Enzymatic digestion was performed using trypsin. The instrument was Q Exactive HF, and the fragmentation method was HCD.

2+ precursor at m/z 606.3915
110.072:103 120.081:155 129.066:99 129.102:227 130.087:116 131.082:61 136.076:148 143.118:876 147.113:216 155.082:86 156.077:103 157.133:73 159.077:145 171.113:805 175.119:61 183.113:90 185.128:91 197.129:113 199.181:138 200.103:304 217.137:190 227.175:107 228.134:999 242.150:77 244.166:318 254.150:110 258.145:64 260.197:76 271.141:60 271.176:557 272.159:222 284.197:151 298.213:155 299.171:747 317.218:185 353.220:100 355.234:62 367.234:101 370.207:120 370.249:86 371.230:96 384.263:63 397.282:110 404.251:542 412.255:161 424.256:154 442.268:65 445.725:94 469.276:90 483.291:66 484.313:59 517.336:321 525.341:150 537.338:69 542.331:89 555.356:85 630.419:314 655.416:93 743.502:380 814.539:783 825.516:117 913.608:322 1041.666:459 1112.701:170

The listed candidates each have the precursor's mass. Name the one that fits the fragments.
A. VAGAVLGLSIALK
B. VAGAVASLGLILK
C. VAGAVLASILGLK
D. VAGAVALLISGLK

Candidate D, VAGAVALLISGLK.

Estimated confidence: 99%
Labelled peaks: 147.11 -> y1, 260.20 -> y2, 317.22 -> y3, 404.25 -> y4, 517.34 -> y5, 630.42 -> y6, 743.50 -> y7, 814.54 -> y8, 913.61 -> y9, 1041.67 -> y11, 1112.70 -> y12, 171.11 -> b2, 228.13 -> b3, 299.17 -> b4, 469.28 -> b6, 129.10 -> y1-H2O, 130.09 -> y1-NH3, 484.31 -> y10-NH3++, 143.12 -> a2, 271.18 -> a4, 129.07 -> internal AG, 157.13 -> internal AL-CO, 185.13 -> internal AL, 199.18 -> internal LL-CO, 200.10 -> internal AGA, 227.18 -> internal LL, 242.15 -> internal AVA, 258.15 -> internal ISG, 284.20 -> internal VAL, 298.21 -> internal ALL, 355.23 -> internal AVAL, 371.23 -> internal LISG, 397.28 -> internal VALL